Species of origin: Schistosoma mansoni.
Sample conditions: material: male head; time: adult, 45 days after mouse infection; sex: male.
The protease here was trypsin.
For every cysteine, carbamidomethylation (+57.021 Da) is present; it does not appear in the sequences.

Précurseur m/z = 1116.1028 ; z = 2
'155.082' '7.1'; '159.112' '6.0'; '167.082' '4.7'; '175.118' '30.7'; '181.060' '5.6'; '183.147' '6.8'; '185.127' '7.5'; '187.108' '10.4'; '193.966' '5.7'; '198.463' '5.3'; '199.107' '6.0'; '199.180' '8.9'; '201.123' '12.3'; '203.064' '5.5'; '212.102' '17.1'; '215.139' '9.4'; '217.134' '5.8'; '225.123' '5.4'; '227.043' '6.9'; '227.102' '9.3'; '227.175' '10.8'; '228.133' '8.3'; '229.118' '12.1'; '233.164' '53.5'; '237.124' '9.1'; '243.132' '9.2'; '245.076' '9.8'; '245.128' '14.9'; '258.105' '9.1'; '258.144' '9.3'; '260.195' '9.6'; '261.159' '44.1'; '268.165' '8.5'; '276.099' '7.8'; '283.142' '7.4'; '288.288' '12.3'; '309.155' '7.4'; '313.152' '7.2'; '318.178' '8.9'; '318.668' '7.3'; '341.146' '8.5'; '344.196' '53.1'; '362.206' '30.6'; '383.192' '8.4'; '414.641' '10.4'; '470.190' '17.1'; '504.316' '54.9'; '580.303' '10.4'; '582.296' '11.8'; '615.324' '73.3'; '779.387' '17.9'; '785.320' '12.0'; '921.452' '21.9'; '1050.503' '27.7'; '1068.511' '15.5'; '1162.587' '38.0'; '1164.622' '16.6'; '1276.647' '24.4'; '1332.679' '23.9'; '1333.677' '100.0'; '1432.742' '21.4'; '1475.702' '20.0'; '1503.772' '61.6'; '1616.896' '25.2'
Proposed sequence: SVGTALSIAVGLLEAAYPNTGAR (0.60)
Neutral mass: 2230.191 Da
Labelled peaks: {"159.112": "a(2)", "175.118": "y(1)", "187.108": "b(2)", "615.324": "y(6)", "1162.587": "y(11)", "1332.679": "y(13)", "1616.896": "b(17)"}